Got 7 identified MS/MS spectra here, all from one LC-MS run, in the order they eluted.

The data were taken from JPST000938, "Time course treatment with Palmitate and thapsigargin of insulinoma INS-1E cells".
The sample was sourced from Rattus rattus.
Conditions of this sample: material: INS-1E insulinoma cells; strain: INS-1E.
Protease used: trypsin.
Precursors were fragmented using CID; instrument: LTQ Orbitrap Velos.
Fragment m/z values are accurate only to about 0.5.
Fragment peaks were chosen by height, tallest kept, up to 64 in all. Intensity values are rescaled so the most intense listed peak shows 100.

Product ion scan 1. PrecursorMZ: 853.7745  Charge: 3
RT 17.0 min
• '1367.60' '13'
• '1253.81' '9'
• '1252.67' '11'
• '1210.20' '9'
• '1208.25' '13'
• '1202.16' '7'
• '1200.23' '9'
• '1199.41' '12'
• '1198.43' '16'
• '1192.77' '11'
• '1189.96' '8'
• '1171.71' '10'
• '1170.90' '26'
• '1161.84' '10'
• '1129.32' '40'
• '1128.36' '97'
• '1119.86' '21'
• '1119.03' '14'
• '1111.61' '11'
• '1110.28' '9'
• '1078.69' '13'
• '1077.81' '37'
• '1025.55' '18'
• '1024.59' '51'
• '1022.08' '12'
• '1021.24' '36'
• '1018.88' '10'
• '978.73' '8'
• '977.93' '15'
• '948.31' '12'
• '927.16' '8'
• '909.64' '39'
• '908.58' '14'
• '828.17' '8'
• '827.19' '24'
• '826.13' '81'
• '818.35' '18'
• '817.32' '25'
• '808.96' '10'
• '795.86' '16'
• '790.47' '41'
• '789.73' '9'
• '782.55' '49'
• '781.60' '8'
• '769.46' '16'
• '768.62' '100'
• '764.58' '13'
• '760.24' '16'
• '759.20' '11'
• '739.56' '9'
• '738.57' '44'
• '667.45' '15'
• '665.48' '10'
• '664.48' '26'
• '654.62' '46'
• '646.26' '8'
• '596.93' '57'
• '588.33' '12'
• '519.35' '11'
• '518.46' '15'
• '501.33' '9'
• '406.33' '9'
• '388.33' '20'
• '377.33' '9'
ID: [iTRAQ8plex]-TLSTSDDVEDRENEK[iTRAQ8plex]GR (prob. 99%)
Modified residues: an iTRAQ 8-plex tag on the N-terminus and an iTRAQ 8-plex tag on K15; Intensity explained: 44%; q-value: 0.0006; Protein: Exocyst complex component 4 (Exoc4, Q62824); Residues: 30-46
Fragment matches: b1+ 406.33, b2-H2O+ 501.33, b3-H2O+ 588.33, y7++ 596.93, y8++ 654.62, y3+ 664.48, y3+ isotope 665.48, y10++ 768.62, y11++ 826.13, b6+ 909.64, y13++ 927.16, y14++ 977.93, y15++ 1021.24, b7+ 1024.59, b7+ isotope 1025.55, y16++ 1077.81, y7+ 1192.77, b9+ 1252.67, b9+ isotope 1253.81, b10+ 1367.60

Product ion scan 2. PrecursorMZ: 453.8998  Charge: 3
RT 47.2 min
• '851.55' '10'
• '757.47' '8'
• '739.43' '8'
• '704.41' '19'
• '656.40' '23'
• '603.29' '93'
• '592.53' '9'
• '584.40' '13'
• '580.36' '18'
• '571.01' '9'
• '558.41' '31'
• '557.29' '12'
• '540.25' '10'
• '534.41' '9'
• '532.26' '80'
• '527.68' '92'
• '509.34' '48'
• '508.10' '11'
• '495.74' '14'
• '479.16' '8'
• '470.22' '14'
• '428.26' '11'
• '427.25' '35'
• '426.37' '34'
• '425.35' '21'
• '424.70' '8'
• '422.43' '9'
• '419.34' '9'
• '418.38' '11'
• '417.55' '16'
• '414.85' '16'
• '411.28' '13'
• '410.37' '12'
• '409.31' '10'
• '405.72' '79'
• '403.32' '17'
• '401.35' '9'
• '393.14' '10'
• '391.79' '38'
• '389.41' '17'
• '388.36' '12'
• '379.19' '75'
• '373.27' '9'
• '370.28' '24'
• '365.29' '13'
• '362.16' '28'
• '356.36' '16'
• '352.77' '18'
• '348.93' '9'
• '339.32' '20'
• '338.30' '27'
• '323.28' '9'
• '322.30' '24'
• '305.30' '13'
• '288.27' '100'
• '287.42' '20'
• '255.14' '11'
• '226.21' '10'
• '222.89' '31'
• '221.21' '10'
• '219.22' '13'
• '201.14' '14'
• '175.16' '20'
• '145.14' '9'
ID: [iTRAQ8plex]-GM[Oxidation]FTAEDLR (prob. 99%)
Modified residues: an iTRAQ 8-plex tag on the N-terminus and oxidation on M2; Intensity explained: 45%; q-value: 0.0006
Fragment matches: y1+ 175.16, y2+ 288.27, y6++ 352.77, b4++ 379.19, y3+ 403.32, b5-H2O++ 405.72, b5++ 414.85, y7++ 426.37, b2+ 509.34, y4+ 532.26, y5+ 603.29, b3+ 656.40, y6+ 704.41, b4-H2O+ 739.43, b4+ 757.47, y7+ 851.55

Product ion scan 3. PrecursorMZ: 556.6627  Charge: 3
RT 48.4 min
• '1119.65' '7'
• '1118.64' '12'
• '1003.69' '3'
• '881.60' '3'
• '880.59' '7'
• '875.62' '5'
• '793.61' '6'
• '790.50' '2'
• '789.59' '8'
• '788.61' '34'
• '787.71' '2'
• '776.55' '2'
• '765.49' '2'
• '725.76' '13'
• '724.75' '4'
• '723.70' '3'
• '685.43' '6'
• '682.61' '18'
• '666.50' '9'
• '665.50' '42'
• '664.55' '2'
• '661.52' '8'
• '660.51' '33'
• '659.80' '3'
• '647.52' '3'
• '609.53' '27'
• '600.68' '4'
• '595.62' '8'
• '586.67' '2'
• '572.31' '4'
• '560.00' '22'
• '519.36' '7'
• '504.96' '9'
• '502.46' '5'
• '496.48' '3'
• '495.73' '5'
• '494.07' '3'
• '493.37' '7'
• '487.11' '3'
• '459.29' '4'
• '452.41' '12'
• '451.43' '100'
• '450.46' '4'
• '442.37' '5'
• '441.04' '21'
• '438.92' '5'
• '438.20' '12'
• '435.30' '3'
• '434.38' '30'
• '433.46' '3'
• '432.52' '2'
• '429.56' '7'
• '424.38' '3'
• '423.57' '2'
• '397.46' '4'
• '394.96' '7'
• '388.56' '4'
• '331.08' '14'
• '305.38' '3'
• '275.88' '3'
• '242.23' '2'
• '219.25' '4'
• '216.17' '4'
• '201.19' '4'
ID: [iTRAQ8plex]-ELLQSQDVK[iTRAQ8plex] (prob. 99%)
Modified residues: an iTRAQ 8-plex tag on the N-terminus and an iTRAQ 8-plex tag on K9; Intensity explained: 74%; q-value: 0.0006; Protein: Cap binding complex dependent translation initiation factor (Ctif, D3ZD47); Residues: 534-542
Fragment matches: b3++ 331.08, b4++ 394.96, y4++ 397.46, b1+ 434.38, b1+ isotope 435.30, b5++ 438.20, y5++ 441.04, y1+ 451.43, y1+ isotope 452.41, b6++ 502.46, y6++ 504.96, a2+ 519.36, b7++ 560.00, b8++ 609.53, y3-H2O+ 647.52, b3+ 660.51, b3+ isotope 661.52, y3+ 665.50, y3+ isotope 666.50, y4-NH3+ 776.55, b4+ 788.61, b4+ isotope 789.59, y4+ 793.61, b5+ 875.62, y5+ 880.59, y5+ isotope 881.60, b6+ 1003.69, b7+ 1118.64, b7+ isotope 1119.65

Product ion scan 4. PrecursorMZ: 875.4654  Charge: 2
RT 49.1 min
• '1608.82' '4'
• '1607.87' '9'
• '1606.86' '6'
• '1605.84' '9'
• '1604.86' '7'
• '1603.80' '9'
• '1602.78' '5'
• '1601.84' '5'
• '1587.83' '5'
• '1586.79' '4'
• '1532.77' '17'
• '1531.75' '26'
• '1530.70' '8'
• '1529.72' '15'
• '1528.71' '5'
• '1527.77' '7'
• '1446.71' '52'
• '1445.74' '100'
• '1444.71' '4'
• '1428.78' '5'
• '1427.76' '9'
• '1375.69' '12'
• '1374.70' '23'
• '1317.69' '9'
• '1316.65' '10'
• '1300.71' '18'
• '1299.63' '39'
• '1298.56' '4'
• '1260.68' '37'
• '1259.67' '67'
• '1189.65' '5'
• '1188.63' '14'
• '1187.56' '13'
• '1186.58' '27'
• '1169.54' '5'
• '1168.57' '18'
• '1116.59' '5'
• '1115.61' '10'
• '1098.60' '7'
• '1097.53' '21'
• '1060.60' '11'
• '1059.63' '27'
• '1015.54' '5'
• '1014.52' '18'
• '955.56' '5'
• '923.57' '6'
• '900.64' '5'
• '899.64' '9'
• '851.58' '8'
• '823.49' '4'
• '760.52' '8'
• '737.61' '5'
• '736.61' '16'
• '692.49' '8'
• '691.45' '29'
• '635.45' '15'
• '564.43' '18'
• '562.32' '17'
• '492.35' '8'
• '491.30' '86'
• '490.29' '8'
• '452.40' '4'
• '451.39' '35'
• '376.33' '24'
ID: [iTRAQ8plex]-ADAEC[Carbamidomethyl]YTALK[iTRAQ8plex] (prob. 99%)
Modified residues: an iTRAQ 8-plex tag on the N-terminus, carbamidomethylation on C5 and an iTRAQ 8-plex tag on K10; Intensity explained: 64%; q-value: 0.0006; Protein: Erlin-2 (Erlin2, B5DEH2); Residues: 258-267
Fragment matches: b1+ 376.33, y1+ 451.39, y1+ isotope 452.40, b2+ 491.30, b2+ isotope 492.35, b3+ 562.32, y2+ 564.43, y3+ 635.45, b4+ 691.45, b4+ isotope 692.49, y4+ 736.61, y4+ isotope 737.61, a5+ 823.49, b5+ 851.58, y5+ 899.64, y5+ isotope 900.64, b6+ 1014.52, b6+ isotope 1015.54, y6+ 1059.63, y6+ isotope 1060.60, b7-H2O+ 1097.53, b7-H2O+ isotope 1098.60, b7+ 1115.61, b7+ isotope 1116.59, b8-H2O+ 1168.57, b8+ 1186.58, b8+ isotope 1187.56, y7+ 1188.63, y7+ isotope 1189.65, y8+ 1259.67, y8+ isotope 1260.68, b9+ 1299.63, b9+ isotope 1300.71, y9+ 1374.70, y9+ isotope 1375.69

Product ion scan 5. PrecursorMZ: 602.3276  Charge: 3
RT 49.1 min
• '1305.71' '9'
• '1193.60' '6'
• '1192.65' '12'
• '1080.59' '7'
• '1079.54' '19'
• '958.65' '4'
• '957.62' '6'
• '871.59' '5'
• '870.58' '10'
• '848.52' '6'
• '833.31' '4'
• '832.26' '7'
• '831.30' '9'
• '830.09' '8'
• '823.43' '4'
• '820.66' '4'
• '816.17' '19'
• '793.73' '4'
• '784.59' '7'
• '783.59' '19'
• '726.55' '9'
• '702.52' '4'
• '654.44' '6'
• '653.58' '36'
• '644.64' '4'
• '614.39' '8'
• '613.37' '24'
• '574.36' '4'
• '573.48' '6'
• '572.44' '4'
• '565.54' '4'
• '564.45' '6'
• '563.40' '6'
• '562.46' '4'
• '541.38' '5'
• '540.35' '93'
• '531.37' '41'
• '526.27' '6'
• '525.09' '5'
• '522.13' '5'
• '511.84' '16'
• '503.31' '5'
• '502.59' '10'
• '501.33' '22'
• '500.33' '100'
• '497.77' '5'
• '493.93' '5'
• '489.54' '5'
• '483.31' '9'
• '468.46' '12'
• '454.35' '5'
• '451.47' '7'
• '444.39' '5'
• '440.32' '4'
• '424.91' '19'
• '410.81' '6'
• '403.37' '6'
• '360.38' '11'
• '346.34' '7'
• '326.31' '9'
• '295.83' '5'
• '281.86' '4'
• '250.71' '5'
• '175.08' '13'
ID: [iTRAQ8plex]-REEESSGLLPIDR (prob. 99%)
Modified residues: an iTRAQ 8-plex tag on the N-terminus; Intensity explained: 76%; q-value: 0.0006
Fragment matches: y1+ 175.08, y4++ 250.71, b2++ 295.83, b3++ 360.38, y3+ 403.37, b4++ 424.91, b5++ 468.46, y4-NH3+ 483.31, y4+ 500.33, y4+ isotope 501.33, b6++ 511.84, b7-H2O++ 531.37, b7++ 540.35, a2+ 562.46, b2-H2O+ 572.44, y5+ 613.37, y5+ isotope 614.39, b9++ 653.58, y6+ 726.55, y7+ 783.59, y7+ isotope 784.59, b12++ 816.17, b4+ 848.52, y8+ 870.58, y8+ isotope 871.59, y9+ 957.62, y9+ isotope 958.65, b7+ 1079.54, b7+ isotope 1080.59, b8+ 1192.65, b8+ isotope 1193.60, b9+ 1305.71

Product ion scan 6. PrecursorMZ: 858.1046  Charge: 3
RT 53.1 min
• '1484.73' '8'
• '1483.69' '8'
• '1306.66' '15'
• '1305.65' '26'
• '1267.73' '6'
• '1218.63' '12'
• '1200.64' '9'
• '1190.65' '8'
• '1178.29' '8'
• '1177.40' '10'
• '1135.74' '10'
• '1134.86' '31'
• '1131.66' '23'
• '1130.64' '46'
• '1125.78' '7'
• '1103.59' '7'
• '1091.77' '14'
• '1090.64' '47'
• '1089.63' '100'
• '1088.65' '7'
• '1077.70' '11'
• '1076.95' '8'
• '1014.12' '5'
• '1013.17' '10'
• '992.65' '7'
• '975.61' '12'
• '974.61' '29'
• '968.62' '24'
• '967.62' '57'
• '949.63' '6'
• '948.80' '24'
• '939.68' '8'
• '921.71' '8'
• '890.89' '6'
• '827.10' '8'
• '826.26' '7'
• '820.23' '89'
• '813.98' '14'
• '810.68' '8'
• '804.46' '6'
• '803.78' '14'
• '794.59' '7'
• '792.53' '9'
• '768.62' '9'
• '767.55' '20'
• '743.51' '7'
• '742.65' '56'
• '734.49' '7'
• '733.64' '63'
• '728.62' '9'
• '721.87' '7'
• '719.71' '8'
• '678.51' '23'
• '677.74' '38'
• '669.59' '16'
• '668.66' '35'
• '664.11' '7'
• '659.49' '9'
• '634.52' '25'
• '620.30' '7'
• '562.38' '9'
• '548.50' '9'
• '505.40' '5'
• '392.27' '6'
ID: [iTRAQ8plex]-SLYVAEYHSEPAEDEK[iTRAQ8plex]P (prob. 99%)
Modified residues: an iTRAQ 8-plex tag on the N-terminus and an iTRAQ 8-plex tag on K16; Intensity explained: 73%; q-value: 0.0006; Protein: Probable ATP-dependent RNA helicase DDX6 (Ddx6, D3ZD73); Residues: 467-483
Fragment matches: b1+ 392.27, b2+ 505.40, y2+ 548.50, b8++ 634.52, y3-H2O+ 659.49, b9++ 677.74, y10++ 721.87, b10-H2O++ 733.64, b10++ 742.65, b4+ 767.55, b4+ isotope 768.62, y4+ 792.53, y11-H2O++ 794.59, y11++ 803.78, b16+++ 820.23, b13++ 890.89, y5+ 921.71, b14++ 948.80, b6+ 967.62, b6+ isotope 968.62, y6-H2O+ 974.61, y6-H2O+ isotope 975.61, y6+ 992.65, b15++ 1013.17, y7+ 1089.63, y7+ isotope 1090.64, b7+ 1130.64, b7+ isotope 1131.66, y8-H2O+ 1200.64, y8+ 1218.63, b8+ 1267.73, y9+ 1305.65, y9+ isotope 1306.66, b10+ 1483.69, b10+ isotope 1484.73

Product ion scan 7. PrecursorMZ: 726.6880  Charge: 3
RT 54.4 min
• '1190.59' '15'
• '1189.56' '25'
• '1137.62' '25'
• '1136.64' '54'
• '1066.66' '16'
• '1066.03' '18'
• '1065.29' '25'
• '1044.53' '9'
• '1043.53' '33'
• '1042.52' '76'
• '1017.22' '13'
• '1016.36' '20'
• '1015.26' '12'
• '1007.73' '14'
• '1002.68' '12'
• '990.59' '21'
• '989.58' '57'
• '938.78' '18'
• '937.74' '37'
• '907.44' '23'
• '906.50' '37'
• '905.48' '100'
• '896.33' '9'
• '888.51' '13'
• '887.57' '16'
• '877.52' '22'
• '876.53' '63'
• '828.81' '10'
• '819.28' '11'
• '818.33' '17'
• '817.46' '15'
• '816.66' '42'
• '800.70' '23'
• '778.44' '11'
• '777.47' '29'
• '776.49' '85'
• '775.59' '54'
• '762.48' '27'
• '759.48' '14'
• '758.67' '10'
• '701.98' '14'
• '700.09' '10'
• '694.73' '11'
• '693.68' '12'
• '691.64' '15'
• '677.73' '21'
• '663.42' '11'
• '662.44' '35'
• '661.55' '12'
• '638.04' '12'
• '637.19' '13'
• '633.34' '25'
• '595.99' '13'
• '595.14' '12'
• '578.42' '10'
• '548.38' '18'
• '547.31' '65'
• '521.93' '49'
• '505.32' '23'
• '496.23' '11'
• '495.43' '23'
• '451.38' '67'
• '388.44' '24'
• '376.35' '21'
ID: [iTRAQ8plex]-AEQENLFHENDC[Carbamidomethyl]IVR (prob. 99%)
Modified residues: an iTRAQ 8-plex tag on the N-terminus and carbamidomethylation on C12; Intensity explained: 59%; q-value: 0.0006; Protein: Partitioning defective 3 homolog (Pard3, Q9Z340); Residues: 312-326
Fragment matches: b1+ 376.35, b2+ 505.32, y8++ 521.93, y4+ 547.31, y4+ isotope 548.38, b3+ 633.34, y5+ 662.44, y5+ isotope 663.42, b9++ 701.98, b4+ 762.48, y6+ 776.49, y6+ isotope 777.47, b11++ 816.66, b5+ 876.53, b5+ isotope 877.52, y7+ 905.48, y7+ isotope 906.50, b6+ 989.58, b6+ isotope 990.59, b14++ 1002.68, y8+ 1042.52, y8+ isotope 1043.53, b7+ 1136.64, b7+ isotope 1137.62, y9+ 1189.56, y9+ isotope 1190.59